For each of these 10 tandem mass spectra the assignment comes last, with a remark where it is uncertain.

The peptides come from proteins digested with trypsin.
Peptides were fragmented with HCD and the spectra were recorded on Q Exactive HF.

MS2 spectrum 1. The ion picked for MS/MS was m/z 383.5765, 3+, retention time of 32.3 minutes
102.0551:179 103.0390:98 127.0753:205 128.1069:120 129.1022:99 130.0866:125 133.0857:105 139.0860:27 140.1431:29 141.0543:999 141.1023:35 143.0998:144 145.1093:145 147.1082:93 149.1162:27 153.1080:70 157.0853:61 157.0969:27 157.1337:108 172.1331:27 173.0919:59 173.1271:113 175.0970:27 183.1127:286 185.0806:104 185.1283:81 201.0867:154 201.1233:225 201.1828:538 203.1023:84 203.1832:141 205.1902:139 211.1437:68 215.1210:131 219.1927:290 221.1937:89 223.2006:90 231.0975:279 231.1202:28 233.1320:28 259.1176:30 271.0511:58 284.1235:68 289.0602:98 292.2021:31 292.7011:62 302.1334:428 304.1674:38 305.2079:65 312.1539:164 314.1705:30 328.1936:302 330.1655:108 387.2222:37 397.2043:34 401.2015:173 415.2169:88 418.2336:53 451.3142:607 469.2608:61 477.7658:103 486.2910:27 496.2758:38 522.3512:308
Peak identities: 451.31 -> y1+, 522.35 -> y2+, 401.20 -> b3+, 496.28 -> b4-H2O+
Assignment: [+42.0106]-MARLIAK[+304.2054]
Confidence in the match: good, 90%
Competing matches: nothing close
Modified residues: acetylation on the N-terminus and an iTRAQ 8-plex tag on K7 | Matched intensity: 13% | Bond coverage: 3 of 6 | Precursor neutral mass: 1147.708 Da

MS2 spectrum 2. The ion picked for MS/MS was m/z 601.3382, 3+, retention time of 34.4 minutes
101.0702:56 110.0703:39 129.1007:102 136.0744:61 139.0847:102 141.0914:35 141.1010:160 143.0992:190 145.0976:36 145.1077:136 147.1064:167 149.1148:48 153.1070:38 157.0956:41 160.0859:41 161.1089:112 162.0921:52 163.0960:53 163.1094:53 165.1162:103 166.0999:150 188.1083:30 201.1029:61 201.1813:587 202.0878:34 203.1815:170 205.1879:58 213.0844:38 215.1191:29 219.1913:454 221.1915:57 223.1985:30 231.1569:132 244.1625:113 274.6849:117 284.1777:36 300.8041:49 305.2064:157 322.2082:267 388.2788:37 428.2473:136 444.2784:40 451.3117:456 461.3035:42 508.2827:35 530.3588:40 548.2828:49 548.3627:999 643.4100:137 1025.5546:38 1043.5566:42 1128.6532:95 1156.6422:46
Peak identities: 451.31 -> y1+, 548.36 -> y2+, 274.68 -> y2++, 643.41 -> b3+, 530.36 -> y2-H2O+, 101.07 -> imm Q
Assignment: [+304.2054]-LQPLPFSS[+79.9663]PK[+304.2054]
Confidence in the match: fair, 65%
Competing matches: [+304.2054]-LQPLPFS[+79.9663]SPK[+304.2054] [speculative, 20%]
Precursor neutral mass: 1800.993 Da

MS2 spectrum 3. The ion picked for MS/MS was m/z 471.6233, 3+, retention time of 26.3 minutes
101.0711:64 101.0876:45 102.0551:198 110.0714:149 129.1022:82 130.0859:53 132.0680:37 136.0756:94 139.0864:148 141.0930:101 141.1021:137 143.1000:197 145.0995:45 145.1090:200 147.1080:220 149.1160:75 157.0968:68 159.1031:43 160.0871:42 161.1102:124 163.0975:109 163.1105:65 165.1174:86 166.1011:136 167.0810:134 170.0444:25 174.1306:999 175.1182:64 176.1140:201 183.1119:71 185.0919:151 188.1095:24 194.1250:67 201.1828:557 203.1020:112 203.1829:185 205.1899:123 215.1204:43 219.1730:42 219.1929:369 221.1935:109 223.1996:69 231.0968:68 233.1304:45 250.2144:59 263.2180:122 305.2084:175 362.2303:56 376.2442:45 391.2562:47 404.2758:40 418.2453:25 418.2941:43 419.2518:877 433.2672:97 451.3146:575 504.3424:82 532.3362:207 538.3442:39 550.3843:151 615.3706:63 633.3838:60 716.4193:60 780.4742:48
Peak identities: 451.31 -> y1+, 780.47 -> y4+, 419.25 -> b1+, 532.34 -> b2+, 633.38 -> b3+, 615.37 -> b3-H2O+, 716.42 -> b4-H2O+, 391.26 -> a1+, 504.34 -> a2+, 305.21 -> intact tag
Assignment: [+304.2054]-NITTDIK[+304.2054]
Confidence in the match: tentative, 45%
Competing matches: [+304.2054]-NITTDLK[+304.2054] [tentative, 45%]
Precursor neutral mass: 1411.848 Da

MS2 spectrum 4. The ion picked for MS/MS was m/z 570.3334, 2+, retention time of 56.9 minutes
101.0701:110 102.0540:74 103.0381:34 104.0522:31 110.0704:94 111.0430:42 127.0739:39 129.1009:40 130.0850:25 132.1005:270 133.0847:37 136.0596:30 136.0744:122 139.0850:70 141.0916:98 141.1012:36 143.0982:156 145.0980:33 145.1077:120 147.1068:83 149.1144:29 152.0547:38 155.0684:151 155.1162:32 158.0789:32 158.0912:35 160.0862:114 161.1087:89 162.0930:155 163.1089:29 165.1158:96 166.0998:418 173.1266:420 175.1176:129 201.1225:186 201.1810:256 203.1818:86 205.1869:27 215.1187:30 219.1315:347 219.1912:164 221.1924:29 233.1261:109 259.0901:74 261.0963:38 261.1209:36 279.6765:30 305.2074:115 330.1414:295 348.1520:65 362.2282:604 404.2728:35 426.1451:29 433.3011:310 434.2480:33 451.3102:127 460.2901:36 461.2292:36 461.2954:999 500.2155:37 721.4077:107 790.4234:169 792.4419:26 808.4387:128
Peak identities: 132.10 -> y1+, 219.13 -> y2+, 362.23 -> b1+, 461.30 -> b2+, 721.41 -> b4+, 808.44 -> b5+, 201.12 -> y2-H2O+, 790.42 -> b5-H2O+, 433.30 -> a2+, 330.14 -> internal PYS-H2O, 348.15 -> internal PYS, 461.23 -> internal PYSI, 136.07 -> imm Y, 305.21 -> intact tag
Assignment: [+304.2054]-GVPYSISI
Confidence in the match: firm, 99%
Competing matches: nothing close
Modified residues: an iTRAQ 8-plex tag on the N-terminus | Matched intensity: 48% | Bond coverage: 6 of 7 | Precursor neutral mass: 1138.652 Da

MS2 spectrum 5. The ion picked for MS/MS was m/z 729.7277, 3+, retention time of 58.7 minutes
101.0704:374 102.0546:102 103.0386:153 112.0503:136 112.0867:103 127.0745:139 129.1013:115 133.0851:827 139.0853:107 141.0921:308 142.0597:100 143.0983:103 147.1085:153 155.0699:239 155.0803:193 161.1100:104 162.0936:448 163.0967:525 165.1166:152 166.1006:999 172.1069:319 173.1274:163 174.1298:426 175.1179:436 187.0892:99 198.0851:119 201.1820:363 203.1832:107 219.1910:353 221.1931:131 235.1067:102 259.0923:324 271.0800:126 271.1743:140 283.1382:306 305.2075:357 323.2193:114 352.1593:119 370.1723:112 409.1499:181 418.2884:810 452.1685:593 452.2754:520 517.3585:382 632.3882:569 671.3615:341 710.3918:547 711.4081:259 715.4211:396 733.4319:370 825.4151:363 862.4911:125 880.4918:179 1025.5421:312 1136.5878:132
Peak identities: 175.12 -> y1+, 710.39 -> y6+, 825.42 -> y7+, 1025.54 -> y9+, 418.29 -> b1+, 517.36 -> b2+, 632.39 -> b3+, 733.43 -> b4+, 880.49 -> b5+, 271.17 -> y2-NH3+, 1136.59 -> y10-NH3+, 715.42 -> b4-H2O+, 862.49 -> b5-H2O+, 283.14 -> internal PGQ, 352.16 -> internal FFG, 101.07 -> imm Q, 112.09 -> imm R-NH3, 305.21 -> intact tag
Assignment: [+304.2054]-LVDTFPGQSIDFFGALR
Confidence in the match: tentative, 50%
Competing matches: [+304.2054]-IVDTFPGQSIDFFGALR [tentative, 50%]
Precursor neutral mass: 2186.161 Da

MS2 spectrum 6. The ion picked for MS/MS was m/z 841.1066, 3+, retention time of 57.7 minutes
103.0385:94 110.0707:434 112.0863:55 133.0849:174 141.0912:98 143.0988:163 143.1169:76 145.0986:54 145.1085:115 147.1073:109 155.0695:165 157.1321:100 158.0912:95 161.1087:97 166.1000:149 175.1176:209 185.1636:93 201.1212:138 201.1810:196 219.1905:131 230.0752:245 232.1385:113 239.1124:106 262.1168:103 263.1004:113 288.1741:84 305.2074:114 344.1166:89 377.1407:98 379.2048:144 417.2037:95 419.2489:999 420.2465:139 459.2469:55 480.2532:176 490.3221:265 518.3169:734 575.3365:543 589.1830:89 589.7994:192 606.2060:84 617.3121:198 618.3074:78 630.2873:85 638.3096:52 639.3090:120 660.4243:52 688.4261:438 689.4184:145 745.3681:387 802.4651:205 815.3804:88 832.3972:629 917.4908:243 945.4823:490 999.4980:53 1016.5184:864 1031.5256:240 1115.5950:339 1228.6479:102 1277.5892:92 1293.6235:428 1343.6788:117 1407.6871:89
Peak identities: 175.12 -> y1+, 575.34 -> y8++, 419.25 -> b1+, 832.40 -> b4+, 945.48 -> b5+, 1016.52 -> b6+, 1115.60 -> b7+, 158.09 -> y1-NH3+, 815.38 -> b4-NH3+, 999.50 -> b6-NH3+, 917.49 -> a5+, 112.09 -> imm R-NH3
Assignment: [+304.2054]-NFS[+79.9663]VIAVC[+57.0215]PK[+304.2054]GMGPSIR
Confidence in the match: good, 85%
Competing matches: nothing close
Modified residues: an iTRAQ 8-plex tag on the N-terminus, phosphorylation on S3, carbamidomethylation on C8 and an iTRAQ 8-plex tag on K10 | Matched intensity: 36% | Bond coverage: 7 of 16 | Precursor neutral mass: 2520.298 Da

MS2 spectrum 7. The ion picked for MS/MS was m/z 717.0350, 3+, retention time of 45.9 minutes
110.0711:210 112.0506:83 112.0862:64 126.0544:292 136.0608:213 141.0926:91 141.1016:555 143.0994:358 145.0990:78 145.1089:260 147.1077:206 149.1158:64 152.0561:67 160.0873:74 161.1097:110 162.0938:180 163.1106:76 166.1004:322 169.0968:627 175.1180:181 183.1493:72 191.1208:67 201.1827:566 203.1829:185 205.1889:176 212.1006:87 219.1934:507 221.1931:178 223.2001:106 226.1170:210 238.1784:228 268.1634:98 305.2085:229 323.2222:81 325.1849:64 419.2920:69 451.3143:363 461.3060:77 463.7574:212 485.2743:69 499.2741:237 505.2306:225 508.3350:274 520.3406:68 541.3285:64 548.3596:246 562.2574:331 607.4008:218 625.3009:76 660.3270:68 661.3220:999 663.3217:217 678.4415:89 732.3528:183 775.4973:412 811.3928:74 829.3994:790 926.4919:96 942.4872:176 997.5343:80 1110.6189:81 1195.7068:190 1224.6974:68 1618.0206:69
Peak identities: 451.31 -> y1+, 926.49 -> y5+, 463.76 -> y5++, 997.53 -> y6+, 499.27 -> y6++, 1110.62 -> y7+, 660.33 -> b8-H2O++, 112.09 -> imm R-NH3
Assignment: [+304.2054]-SY[+79.9663]FRTIANM[+15.9949]DVK[+304.2054]
Confidence in the match: tentative, 60%
Competing matches: [+304.2054]-S[+79.9663]YFRTIANM[+15.9949]DVK[+304.2054] [speculative, 25%]; [+304.2054]-SYFRT[+79.9663]IANM[+15.9949]DVK[+304.2054] [speculative, 5%]
Precursor neutral mass: 2148.083 Da

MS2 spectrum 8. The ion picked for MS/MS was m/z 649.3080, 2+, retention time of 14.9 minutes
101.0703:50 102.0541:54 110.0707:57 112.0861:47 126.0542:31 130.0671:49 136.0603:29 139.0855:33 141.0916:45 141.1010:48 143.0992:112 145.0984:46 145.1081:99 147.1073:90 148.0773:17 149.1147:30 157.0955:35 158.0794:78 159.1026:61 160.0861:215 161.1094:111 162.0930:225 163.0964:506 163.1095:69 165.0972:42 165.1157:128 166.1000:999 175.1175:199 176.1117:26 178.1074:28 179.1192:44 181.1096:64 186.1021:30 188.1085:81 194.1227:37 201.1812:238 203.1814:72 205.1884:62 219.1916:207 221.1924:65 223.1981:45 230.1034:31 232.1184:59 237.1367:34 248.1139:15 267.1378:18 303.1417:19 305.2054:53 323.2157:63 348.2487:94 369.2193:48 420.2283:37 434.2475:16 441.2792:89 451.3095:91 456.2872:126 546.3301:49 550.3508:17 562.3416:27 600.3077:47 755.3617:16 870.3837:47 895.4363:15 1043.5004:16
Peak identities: 175.12 -> y1+, 369.22 -> y3+, 434.25 -> b1+, 600.31 -> p-H3PO4++, 102.05 -> imm E, 112.09 -> imm R-NH3
Assignment: [+304.2054]-EET[+79.9663]ANPPR
Confidence in the match: good, 90%
Competing matches: nothing close
Modified residues: an iTRAQ 8-plex tag on the N-terminus and phosphorylation on T3 | Matched intensity: 7% | Bond coverage: 3 of 7 | Precursor neutral mass: 1296.601 Da

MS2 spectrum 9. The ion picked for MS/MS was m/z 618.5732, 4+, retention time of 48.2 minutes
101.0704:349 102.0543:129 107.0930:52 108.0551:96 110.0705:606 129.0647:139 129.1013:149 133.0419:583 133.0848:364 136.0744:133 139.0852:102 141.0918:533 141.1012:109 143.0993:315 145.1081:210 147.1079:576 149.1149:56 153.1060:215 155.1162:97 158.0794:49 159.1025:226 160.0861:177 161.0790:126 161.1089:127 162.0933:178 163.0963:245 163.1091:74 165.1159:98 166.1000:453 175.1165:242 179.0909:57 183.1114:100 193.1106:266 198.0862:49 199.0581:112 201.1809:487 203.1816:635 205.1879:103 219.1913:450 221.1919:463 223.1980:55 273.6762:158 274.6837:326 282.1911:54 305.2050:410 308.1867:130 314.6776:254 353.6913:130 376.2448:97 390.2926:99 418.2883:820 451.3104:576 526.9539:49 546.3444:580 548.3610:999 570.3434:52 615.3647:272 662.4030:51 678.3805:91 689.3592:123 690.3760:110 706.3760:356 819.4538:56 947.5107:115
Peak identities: no ion series assigned
Assignment: not identified
Precursor neutral mass: 2470.264 Da

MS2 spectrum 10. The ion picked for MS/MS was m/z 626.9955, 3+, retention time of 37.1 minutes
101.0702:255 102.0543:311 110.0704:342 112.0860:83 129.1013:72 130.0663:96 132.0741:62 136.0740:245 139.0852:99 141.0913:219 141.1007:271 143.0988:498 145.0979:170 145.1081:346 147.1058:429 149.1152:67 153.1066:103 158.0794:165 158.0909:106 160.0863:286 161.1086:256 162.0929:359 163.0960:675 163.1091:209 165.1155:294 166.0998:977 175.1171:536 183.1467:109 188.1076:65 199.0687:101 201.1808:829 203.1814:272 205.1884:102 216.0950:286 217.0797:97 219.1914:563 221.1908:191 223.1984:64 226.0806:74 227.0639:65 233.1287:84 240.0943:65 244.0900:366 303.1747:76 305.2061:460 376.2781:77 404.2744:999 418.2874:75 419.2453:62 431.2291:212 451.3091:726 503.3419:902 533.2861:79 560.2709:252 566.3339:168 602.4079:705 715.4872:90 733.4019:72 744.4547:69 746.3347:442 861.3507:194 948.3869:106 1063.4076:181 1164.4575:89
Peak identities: 175.12 -> y1+, 303.17 -> y2+, 431.23 -> y3+, 560.27 -> y4+, 746.33 -> y6+, 861.35 -> y7+, 948.39 -> y8+, 404.27 -> b1+, 503.34 -> b2+, 602.41 -> b3+, 715.49 -> b4+, 158.09 -> y1-NH3+, 376.28 -> a1+, 101.07 -> imm Q, 102.05 -> imm E, 112.09 -> imm R-NH3, 305.21 -> intact tag
Assignment: [+304.2054]-VVVLTNSDGEEQQR via the M+1 peak
Confidence in the match: good, 85%
Competing matches: nothing close
Modified residues: an iTRAQ 8-plex tag on the N-terminus | Matched intensity: 34% | Bond coverage: 11 of 13 | Precursor neutral mass: 1877.965 Da (M+1 peak)